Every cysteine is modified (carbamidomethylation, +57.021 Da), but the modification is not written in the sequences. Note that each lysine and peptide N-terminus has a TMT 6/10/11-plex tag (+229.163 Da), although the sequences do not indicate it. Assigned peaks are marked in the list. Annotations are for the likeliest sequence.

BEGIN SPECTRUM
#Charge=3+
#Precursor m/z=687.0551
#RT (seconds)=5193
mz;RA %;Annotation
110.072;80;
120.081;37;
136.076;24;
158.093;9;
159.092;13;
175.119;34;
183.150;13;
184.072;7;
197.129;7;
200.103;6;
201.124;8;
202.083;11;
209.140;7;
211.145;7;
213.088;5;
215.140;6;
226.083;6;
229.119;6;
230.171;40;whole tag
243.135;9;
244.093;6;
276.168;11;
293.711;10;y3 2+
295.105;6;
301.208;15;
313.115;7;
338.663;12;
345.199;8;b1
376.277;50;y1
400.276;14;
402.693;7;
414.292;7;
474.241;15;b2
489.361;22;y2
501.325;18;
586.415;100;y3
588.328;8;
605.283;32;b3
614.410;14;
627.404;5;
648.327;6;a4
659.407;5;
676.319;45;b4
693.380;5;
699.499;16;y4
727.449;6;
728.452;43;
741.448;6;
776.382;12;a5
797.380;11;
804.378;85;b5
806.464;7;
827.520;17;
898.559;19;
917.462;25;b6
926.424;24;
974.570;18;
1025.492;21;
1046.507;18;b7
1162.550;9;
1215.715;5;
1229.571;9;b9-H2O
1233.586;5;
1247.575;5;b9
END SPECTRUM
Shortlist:
  DEMAQLENSLLPLK - secure
Monoisotopic mass: 2058.1437 Da
Explained intensity: 44%
Bond coverage: 12 of 13
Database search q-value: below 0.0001
Residues whose order the peaks leave open: N8-S9

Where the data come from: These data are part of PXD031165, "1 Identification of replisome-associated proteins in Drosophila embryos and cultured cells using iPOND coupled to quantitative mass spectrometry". Sample species: Drosophila melanogaster. Sample conditions: extract: iPOND streptavidin pull-down of EdU-labelled nascent chromatin; multiplexed conditions: EdU pulse and thymidine chase replicates. The protein sample was treated with trypsin for digestion. Fragmented by HCD.